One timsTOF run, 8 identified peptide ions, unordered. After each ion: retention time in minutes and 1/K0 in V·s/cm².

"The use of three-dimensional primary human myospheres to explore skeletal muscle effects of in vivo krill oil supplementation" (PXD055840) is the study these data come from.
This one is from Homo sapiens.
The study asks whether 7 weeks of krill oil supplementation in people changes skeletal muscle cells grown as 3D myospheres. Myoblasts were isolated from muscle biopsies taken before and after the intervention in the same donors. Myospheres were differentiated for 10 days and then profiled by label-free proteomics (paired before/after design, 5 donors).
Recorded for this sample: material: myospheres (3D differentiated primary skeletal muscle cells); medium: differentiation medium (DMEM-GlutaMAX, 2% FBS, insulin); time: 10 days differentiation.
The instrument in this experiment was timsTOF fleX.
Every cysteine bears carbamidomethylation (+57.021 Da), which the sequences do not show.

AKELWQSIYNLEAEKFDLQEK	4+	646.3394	35.4	0.893
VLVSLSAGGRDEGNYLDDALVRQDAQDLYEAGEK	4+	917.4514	33.8	1.064
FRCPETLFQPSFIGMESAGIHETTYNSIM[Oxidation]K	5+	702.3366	34.1	0.912
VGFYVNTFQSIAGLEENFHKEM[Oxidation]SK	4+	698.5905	36.6	0.880
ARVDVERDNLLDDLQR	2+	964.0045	25.5	1.106
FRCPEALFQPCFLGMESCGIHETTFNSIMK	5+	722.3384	31.4	0.929
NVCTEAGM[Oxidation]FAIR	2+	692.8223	24.1	0.925
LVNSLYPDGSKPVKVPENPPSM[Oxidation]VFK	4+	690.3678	25.6	0.942